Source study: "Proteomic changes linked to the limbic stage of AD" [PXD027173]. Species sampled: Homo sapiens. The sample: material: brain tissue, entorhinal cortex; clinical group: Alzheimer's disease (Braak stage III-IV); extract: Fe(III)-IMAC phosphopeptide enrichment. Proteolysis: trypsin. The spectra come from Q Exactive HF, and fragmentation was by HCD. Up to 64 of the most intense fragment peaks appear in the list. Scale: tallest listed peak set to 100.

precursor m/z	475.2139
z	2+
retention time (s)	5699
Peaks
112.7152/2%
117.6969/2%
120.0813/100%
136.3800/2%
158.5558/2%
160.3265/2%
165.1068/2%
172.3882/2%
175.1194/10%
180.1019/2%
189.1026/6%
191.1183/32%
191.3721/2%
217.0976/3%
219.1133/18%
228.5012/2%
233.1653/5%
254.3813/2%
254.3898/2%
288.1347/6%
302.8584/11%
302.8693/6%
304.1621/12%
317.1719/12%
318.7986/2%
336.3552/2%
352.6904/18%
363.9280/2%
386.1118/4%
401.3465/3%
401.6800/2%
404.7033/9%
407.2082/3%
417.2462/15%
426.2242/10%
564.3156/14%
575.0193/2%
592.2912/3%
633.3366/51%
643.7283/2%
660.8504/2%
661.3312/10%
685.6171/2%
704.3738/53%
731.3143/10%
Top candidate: FAS(ph)FIER, firm, 99%
Molecular formula: C41H61N10O14P
Theoretical neutral mass: 948.4106 Da
Precursor error: +2.7 ppm
Share of listed intensity explained: 80%
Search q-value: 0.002
Protein: Neurofilament light polypeptide (NEFL, P07196)
Residues: 101-107
Species: Homo sapiens
Order not shown by the fragments: none
Peak labels: [(120.08, "F immonium"), (175.12, "y1"), (191.12, "a2"), (219.11, "b2"), (288.13, "b3-H3PO4"), (304.16, "y2"), (317.17, "y5-H3PO4(2+)"), (352.69, "y6-H3PO4(2+)"), (386.11, "b3"), (401.68, "y6(2+)"), (417.25, "y3"), (426.22, "prec-H3PO4(2+)"), (564.32, "y4"), (633.34, "y5-H3PO4"), (704.37, "y6-H3PO4"), (731.31, "y5")]